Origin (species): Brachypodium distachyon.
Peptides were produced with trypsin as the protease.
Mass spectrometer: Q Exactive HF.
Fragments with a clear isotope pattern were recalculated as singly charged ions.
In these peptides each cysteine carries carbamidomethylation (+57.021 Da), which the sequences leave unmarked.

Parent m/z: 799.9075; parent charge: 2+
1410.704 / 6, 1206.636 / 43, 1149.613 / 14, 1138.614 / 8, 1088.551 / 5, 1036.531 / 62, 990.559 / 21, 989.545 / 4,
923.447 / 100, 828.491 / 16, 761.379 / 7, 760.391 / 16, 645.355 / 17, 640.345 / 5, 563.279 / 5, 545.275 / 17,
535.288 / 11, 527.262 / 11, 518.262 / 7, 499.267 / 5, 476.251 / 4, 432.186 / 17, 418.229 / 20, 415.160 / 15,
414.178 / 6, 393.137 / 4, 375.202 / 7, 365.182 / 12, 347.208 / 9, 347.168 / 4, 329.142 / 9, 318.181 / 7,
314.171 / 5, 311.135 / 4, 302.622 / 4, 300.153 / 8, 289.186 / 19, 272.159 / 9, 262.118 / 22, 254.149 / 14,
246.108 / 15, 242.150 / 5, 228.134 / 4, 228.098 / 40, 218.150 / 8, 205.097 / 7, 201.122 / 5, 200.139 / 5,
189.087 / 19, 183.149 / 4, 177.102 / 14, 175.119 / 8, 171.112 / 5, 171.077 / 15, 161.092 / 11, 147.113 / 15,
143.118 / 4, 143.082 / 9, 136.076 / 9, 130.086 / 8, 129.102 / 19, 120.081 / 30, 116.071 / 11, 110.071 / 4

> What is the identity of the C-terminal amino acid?
It is lysine (K).

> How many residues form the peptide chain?
15 residues in total.

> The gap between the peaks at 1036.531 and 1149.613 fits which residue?
The gap is 113.082, which matches leucine or isoleucine (L/I), residue mass 113.084.

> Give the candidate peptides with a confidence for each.
1. STGFGLIYDNLEAAK (confidence 99%)

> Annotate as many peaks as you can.
923.447 [y8]; 1036.531 [y9]; 1206.636 [y11]; 228.098 [b3-H2O]; 120.081 [immonium F]; 262.118 [int(GFG)]; 418.229 [y4]; 289.186 [y3]; 129.102 [y1-H2O]; 189.087 [b2]; 645.355 [y6]; 545.275 [b6-H2O]; 432.186 [b5-H2O]; 246.108 [b3]; 147.113 [y1]; 171.077 [b2-H2O]; 177.102 [int(GF-CO)]; 1149.613 [y10]; 161.092 [a2]; 535.288 [a6]; 143.082 [int(AA)]; 272.159 [y3-NH3]; 136.076 [immonium Y]; 218.150 [y2]; 130.086 [y1-NH3]; 205.097 [int(GF)]; 318.181 [int(FGL)]; 375.202 [int(GFGL)]; 200.139 [y2-H2O]; 563.279 [b6]; 314.171 [int(LEA)]; 171.112 [int(GL)]; 201.122 [y2-NH3]; 228.134 [int(NL)]; 143.118 [int(GL-CO)]; 393.137 [int(YDN)]